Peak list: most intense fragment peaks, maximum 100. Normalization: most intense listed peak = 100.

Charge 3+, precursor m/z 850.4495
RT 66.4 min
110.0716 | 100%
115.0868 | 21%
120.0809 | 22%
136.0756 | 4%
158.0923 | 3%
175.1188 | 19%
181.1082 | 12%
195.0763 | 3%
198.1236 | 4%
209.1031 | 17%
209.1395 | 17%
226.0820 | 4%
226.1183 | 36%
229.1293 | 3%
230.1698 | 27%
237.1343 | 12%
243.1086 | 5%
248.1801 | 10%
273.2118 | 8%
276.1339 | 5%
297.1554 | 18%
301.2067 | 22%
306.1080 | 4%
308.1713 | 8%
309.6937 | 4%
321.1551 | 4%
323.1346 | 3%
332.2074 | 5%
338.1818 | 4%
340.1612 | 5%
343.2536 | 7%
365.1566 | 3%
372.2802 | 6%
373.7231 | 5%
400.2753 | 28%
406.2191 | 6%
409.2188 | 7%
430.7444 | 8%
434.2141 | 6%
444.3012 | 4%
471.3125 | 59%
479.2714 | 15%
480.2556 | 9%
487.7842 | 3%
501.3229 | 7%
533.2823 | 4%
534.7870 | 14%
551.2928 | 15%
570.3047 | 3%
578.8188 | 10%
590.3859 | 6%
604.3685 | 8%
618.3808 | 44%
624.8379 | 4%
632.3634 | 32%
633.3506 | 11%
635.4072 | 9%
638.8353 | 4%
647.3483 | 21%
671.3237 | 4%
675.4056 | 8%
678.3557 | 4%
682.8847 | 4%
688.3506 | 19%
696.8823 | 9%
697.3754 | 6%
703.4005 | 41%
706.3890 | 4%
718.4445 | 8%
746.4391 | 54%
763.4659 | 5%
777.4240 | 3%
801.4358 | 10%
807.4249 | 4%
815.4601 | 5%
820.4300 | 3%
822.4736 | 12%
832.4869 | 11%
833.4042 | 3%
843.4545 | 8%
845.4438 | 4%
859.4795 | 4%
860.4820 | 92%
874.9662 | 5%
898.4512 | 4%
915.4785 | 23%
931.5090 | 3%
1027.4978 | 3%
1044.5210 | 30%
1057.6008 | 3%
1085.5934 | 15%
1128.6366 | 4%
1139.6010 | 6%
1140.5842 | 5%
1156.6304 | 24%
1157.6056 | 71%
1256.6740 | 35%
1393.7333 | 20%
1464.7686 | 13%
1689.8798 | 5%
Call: [TMT6plex]-AVAFQNPQAHVIENLHAAAYR
Confidence: 0.99
Could also be: none
Calculated mass: 2548.3502 Da; Matched intensity: 78%; Measured neutral mass: 2548.327 Da; Order taken from the database: P7-Q8
Peaks accounted for: 110.07 = imm(H) | 860.48 = b6 | 1157.61 = y10 | 471.31 = b3 | 746.44 = b5 | 618.38 = b4 | 226.12 = internal-PQ | 1256.67 = y11 | 1044.52 = y9 | 400.28 = b2 | 230.17 = cleaved tag | 1156.63 = b9 | 915.48 = y8 | 301.21 = b1 | 120.08 = imm(F) | 647.35 = b10++ | 1393.73 = y12 | 175.12 = y1 | 688.35 = y6 | 297.16 = internal-PQA | 209.10 = internal-AH | 209.14 = internal-HV-CO | 1085.59 = b8 | 551.29 = y5 | 1464.77 = y13 | 237.13 = internal-HV | 181.11 = internal-AH-CO | 832.49 = a6 | 801.44 = y7 | 696.88 = b11++ | 480.26 = y4 | 718.44 = a5 | 273.21 = a1 | 308.17 = internal-AHV | 843.45 = b6-NH3 | 409.22 = y3 | 590.39 = a4 | 434.21 = internal-PQAH | 697.38 = y12++ | 372.28 = a2 | 1139.60 = b9-NH3 | 1140.58 = y10-NH3 | 874.97 = b14++ | 340.16 = internal-QNP | 243.11 = internal-QN | 276.13 = internal-FQ | 1689.88 = y15 | 198.12 = internal-PQ-CO | 338.18 = y2 | 638.84 = b10-NH3++ | 533.28 = internal-PQAHV | 845.44 = y15++ | 136.08 = imm(Y) | 898.45 = y8-NH3 | 1128.64 = a9 | 671.32 = y6-NH3 | 321.16 = y2-NH3 | 931.51 = b15++ | 1057.60 = a8 | 158.09 = y1-NH3 | 570.30 = y10-H2O++ | 1027.50 = y9-NH3

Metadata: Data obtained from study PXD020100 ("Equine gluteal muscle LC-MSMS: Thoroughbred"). The sample was prepared from Equus caballus. Conditions of this sample: strain: Thoroughbred; material: gluteus medius muscle; mixed groups: 5 RER-susceptible and 5 control horses in one TMT11 multiplex. The peptides result from digestion with trypsin. Measurements were performed with Q Exactive HF as the instrument.